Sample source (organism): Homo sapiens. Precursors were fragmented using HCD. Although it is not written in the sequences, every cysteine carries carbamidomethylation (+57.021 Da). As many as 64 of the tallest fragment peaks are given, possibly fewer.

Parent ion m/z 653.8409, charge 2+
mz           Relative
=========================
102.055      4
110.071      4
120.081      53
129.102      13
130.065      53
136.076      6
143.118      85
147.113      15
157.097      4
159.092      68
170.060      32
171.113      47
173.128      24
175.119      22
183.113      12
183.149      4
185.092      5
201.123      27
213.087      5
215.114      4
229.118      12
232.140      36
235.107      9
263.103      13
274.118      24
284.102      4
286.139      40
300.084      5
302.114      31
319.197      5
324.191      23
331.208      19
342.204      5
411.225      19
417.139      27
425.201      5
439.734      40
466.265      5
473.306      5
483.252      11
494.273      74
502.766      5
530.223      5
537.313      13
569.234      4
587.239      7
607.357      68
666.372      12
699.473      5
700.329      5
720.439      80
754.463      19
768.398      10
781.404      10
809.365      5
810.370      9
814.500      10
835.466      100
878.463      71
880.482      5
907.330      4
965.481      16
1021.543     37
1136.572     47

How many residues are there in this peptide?
The peptide is 11 residues long.

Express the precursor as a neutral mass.
1305.667 Da, which is the difference m/z − 1.00728 multiplied by 2.

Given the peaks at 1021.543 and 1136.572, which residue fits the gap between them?
The interval measures 115.029 and matches aspartate (D), residue mass 115.027.

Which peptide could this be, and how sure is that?
* GLDWDLIYVGR 99%

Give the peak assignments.
* 175.12 = y1+
* 232.14 = y2+
* 331.21 = y3+
* 494.27 = y4+
* 607.36 = y5+
* 720.44 = y6+
* 835.47 = y7+
* 1021.54 = y8+
* 1136.57 = y9+
* 171.11 = b2+
* 286.14 = b3+
* 587.24 = b5+
* 700.33 = b6+
* 215.11 = y2-NH3+
* 502.77 = y8-NH3++
* 569.23 = b5-H2O+
* 143.12 = a2+
* 129.10 = int VG-CO
* 157.10 = int VG
* 201.12 = int LD-CO
* 229.12 = int LD
* 274.12 = int DW-CO
* 302.11 = int DW
* 342.20 = int DLI
* 417.14 = int DWD
* 530.22 = int LDWD
* 136.08 = Y immonium
* 159.09 = W immonium